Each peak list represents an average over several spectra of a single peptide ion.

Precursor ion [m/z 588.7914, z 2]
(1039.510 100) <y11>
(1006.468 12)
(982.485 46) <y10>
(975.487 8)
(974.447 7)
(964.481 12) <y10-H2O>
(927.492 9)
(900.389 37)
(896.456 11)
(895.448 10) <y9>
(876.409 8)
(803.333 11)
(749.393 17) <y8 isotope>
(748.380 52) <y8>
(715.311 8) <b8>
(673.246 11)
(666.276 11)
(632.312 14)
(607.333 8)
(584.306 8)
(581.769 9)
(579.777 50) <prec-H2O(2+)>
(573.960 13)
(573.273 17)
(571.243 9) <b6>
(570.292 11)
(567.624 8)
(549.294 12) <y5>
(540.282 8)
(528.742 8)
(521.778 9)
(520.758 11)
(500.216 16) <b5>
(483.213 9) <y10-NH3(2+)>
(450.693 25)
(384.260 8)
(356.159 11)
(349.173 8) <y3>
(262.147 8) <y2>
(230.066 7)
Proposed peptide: HGSFAAGSLSSR
Estimated probability: 0.99
Theoretical neutral mass: 1175.5683 Da
Intensity explained: 54%
Bonds covered: 10 of 11
Order taken from the database: S11-R12

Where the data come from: The material is from Zea mays. The fragmentation method was CID.